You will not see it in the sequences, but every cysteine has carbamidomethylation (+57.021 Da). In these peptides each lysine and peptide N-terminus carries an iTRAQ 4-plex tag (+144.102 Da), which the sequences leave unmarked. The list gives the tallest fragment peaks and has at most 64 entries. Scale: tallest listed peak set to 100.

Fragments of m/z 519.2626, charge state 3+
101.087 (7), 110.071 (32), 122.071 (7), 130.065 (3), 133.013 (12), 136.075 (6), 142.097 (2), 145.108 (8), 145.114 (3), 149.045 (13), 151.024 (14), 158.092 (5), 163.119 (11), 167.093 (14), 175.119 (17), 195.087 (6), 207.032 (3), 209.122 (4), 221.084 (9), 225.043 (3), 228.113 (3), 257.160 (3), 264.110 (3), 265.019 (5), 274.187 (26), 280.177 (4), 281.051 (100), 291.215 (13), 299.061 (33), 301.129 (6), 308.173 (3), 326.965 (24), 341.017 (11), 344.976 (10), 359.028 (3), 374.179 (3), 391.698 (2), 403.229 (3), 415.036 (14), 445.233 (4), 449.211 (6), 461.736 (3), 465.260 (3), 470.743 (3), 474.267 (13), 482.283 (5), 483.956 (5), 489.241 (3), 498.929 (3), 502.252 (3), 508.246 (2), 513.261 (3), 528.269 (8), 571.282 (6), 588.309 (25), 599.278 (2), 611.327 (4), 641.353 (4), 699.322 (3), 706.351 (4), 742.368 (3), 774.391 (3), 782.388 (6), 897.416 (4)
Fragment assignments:
y1 +R 175.119
y2 +V 274.187
y3 +E 403.229
y4 +A 474.267
y5 +N 588.309
y7 +GH 782.388
y7++ 391.698
y8 +N[+0.9840] 897.416
y8++ 449.211
b1 +Y 308.173
b2 +H 445.233
b5 +TIN[+0.9840] 774.391
y1-NH3 158.092
y2-NH3 257.160
y5-NH3 571.282
b3-H2O 528.269
b4-H2O 641.353
a1 280.177
p-H2O+++ 513.261
immonium H 110.071
immonium Y 136.075
whole tag 145.108
Call: YHTIN[+0.9840]GHNAEVR [secure]
Formula: C64[13C]3H102N21[15N]O21
Monoisotopic mass: 1554.7661 Da
Matched intensity: 33%
Source protein: Heterogeneous nuclear ribonucleoproteins A2/B1 (HNRNPA2B1, P22626)
Taxon: Homo sapiens
Residues whose order the peaks leave open: T3-I4, G6-H7

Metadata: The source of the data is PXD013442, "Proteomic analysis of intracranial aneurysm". Taxonomy: Homo sapiens. Sample details: material: brain vessel tissue; groups in itraq mix: control and three intracranial aneurysm subgroups (pooled). Proteins were subjected to digestion with trypsin. Instrument and fragmentation method: LTQ Orbitrap, HCD.